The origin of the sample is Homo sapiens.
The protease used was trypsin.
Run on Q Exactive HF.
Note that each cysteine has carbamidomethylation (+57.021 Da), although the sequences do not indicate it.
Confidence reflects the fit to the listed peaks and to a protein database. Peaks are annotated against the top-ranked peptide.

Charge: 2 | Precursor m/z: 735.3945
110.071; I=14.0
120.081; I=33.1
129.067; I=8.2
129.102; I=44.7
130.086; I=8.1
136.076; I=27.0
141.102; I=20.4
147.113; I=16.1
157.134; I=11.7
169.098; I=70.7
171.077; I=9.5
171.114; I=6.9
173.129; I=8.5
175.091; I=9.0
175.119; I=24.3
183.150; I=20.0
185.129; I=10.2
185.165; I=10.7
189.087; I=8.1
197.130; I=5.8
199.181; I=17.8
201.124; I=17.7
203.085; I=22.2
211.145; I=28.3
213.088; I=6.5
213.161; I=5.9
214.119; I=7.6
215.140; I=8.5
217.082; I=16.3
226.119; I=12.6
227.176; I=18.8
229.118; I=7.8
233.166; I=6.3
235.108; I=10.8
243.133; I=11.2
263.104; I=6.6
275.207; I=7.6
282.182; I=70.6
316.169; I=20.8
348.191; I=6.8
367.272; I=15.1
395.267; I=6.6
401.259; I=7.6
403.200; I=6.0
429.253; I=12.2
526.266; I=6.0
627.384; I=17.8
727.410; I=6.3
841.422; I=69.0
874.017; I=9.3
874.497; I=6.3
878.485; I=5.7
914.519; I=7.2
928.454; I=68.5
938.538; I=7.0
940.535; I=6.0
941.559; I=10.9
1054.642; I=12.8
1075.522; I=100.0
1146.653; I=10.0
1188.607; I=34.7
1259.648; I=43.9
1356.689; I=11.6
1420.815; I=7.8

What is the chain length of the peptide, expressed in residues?
The peptide has 13 residues.

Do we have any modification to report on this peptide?
No.

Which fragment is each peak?
175.119 y1; 526.266 y4; 841.422 y7; 928.454 y8; 1075.522 y9; 1188.607 y10; 1259.648 y11; 1356.689 y12; 211.145 b2; 282.182 b3; 395.267 b4; 183.150 a2; 367.272 a4; 141.102 internal PA-CO; 157.134 internal AI-CO; 169.098 internal PA; 171.077 internal TS-H2O; 185.129 internal AI; 189.087 internal TS; 235.108 internal FS; 348.191 internal IFS; 403.200 internal FSPA; 429.253 internal PAIF; 120.081 immonium F; 136.076 immonium Y

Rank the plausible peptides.
IPAIFSPAFYTSR 0.99

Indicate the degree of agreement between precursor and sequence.
Calc. m/z 735.3930, error +2.0 ppm.